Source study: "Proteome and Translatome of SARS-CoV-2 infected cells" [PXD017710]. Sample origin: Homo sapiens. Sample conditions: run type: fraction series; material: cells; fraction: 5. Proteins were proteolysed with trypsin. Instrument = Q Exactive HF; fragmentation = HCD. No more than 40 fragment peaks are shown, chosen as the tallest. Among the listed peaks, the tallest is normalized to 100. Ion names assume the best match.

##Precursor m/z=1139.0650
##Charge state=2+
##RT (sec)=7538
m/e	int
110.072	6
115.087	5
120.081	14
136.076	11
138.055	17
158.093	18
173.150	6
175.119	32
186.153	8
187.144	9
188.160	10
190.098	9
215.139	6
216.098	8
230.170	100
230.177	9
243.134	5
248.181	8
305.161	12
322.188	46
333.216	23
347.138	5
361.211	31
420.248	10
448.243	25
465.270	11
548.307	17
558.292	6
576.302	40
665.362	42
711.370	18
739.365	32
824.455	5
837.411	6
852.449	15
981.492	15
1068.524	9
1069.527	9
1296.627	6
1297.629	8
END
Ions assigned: y1 at 175.119, y2 at 322.188, y5 at 665.362, y7 at 837.411, y11 at 1296.627, b1 at 361.211, b2 at 448.243, b3 at 576.302, b4 at 739.365, b5 at 852.449, b6 at 981.492, b7 at 1068.524, y1-NH3 at 158.093, y2-NH3 at 305.161, b3-H2O at 558.292, a1 at 333.216, a2 at 420.248, a3 at 548.307, a4 at 711.370, a5 at 824.455, internal TI-CO at 187.144, internal TI at 215.139, internal SQ at 216.098, internal LE at 243.134, internal SMQ at 347.138, immonium F at 120.081, immonium Y at 136.076, whole tag at 230.170, b7 isotope at 1069.527, y11 isotope at 1297.629
Peptide: (tmt)-MSQYLESMQIGDTIEFR (99%)
Share of listed intensity explained: 87% | Bonds covered: 11 of 16 | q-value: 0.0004 | From protein: NADH-cytochrome b5 reductase 3 (CYB5R3, P00387) | Species: Homo sapiens | Neutral mass: 2276.115 Da | Order not fixed by the main ion series: M8-I10, G11-D12, T13-E15